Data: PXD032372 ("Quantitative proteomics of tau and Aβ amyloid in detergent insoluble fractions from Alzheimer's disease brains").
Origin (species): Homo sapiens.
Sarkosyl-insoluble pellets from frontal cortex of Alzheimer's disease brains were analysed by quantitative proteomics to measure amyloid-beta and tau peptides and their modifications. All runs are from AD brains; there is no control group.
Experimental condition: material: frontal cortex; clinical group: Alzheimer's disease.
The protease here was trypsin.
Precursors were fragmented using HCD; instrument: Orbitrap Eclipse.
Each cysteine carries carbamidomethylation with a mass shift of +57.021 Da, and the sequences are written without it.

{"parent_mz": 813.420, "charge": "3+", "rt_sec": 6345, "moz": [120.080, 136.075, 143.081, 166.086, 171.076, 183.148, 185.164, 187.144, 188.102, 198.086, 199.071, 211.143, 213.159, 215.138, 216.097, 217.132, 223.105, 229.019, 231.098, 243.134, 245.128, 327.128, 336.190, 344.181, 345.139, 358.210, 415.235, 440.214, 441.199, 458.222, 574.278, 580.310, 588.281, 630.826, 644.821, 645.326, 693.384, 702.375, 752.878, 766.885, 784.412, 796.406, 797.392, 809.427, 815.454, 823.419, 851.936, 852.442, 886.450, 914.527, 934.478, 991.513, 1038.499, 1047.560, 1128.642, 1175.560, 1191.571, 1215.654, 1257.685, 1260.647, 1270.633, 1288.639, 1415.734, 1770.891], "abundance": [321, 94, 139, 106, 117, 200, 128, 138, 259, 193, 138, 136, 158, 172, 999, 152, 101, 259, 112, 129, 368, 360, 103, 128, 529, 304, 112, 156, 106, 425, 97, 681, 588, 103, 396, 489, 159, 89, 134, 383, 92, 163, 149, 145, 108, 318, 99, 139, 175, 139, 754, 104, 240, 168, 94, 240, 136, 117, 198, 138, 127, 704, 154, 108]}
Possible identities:
  NTEILPPGSHTGFSGLHLPFIGF (prob. 90%)
Formula: C115H168N28O31; Monoisotopic mass: 2437.2430 Da; Share of listed intensity explained: 52%; Cleavages seen: 11 of 22; From protein: Serine/threonine-protein kinase MRCK beta (CDC42BPB, Q9Y5S2); Cleavage: one end was not made by the enzyme; Order not fixed by the main ion series: N1-T2, P7-T11, G12-H17, P19-F20
Annotated peaks:
F immonium: 120.08
y1: 166.09
LP-28 internal: 183.15
a2: 188.10
b2-18: 198.09
b2-17: 199.07
LP internal: 211.14
EI-28 internal: 215.14
b2: 216.10
PF-28 internal: 217.13
y2: 223.11
TE internal: 231.10
EI internal: 243.13
PF internal: 245.13
b3-18: 327.13
y3: 336.19
TEI internal: 344.18
b3: 345.14
LPF internal: 358.21
PFIG internal: 415.24
b4-18: 440.21
b4-17: 441.20
b4: 458.22
b11^2+: 574.28
y5: 580.31
y6: 693.38
y18^2+: 934.48
y20^2+: 1047.56
y17: 1770.89